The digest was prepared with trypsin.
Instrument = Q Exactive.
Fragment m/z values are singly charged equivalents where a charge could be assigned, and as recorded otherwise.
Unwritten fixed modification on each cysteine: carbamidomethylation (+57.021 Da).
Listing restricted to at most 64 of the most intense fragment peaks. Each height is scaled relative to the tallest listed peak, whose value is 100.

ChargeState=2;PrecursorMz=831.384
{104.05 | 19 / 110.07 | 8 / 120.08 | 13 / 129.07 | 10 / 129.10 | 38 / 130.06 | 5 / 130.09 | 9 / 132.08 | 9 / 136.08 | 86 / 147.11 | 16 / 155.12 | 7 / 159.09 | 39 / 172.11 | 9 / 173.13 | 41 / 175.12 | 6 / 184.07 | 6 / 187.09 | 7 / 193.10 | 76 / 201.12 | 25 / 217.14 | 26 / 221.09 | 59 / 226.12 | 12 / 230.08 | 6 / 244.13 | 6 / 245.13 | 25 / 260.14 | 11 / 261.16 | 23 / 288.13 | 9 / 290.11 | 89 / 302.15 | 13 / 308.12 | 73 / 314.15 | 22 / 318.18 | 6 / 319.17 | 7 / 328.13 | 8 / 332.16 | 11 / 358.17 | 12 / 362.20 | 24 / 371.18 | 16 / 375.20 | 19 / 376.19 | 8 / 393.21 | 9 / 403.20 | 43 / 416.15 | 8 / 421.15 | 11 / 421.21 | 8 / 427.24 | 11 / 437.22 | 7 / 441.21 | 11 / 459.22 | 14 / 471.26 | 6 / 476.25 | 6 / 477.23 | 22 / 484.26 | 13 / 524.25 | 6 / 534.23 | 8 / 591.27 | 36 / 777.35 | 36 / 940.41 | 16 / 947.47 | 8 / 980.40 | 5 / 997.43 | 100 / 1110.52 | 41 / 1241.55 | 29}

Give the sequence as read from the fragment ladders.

The precursor at m/z 831.384, charge 2+, has a neutral mass of 1660.753 Da.

In the y series, reading runs from the C-terminus and begins at water plus a proton (19.018):
y1 147.11: +128.09 = K
y2 261.16: +114.05 = N
y3 362.20: +101.04 = T
y4 477.23: +115.03 = D
y5 591.27: +114.04 = N
y6 777.35: +186.08 = W
y7 940.41: +163.06 = Y
y8 997.43: +57.02 = G
y9 1110.52: +113.09 = L/I
y10 1241.55: +131.03 = M
What is left from the last y ion to MH+: 420.21 = a stretch that the mass alone does not identify

Here is the b series, read from the N-terminus and starting from a proton (1.007):
b2 221.09: +220.08 = maybe G + Y; order not shown
b3 308.12: +87.03 = S
b4 421.21: +113.09 = L/I

So far the sequence reads (220.08 Da)SLMLGYWNDTNK, with masses in place of the unread parts. Leu and Ile weigh the same, so both are written L.

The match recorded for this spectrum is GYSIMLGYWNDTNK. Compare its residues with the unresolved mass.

The gap of 220.08 is GY, calculated 220.085.
The peptide's calculated mass is 1660.756 Da.

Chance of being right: 99%
Peak labels:
- 104.05: immonium M
- 129.10: y1-H2O
- 130.09: y1-NH3
- 136.08: immonium Y
- 147.11: y1
- 159.09: immonium W
- 173.13: int SI-CO
- 193.10: a2
- 201.12: int SI
- 217.14: int IM-CO
- 221.09: b2
- 230.08: int ND
- 244.13: y2-NH3
- 245.13: int IM
- 261.16: y2
- 290.11: b3-H2O
- 302.15: int MLG
- 308.12: b3
- 314.15: int SIM-H2O
- 332.16: int SIM
- 362.20: y3
- 393.21: a4
- 403.20: b4-H2O
- 416.15: int WND
- 421.21: b4
- 459.22: y4-H2O
- 477.23: y4
- 534.23: b5-H2O
- 591.27: y5
- 777.35: y6
- 940.41: y7
- 980.40: y8-NH3
- 997.43: y8
- 1110.52: y9
- 1241.55: y10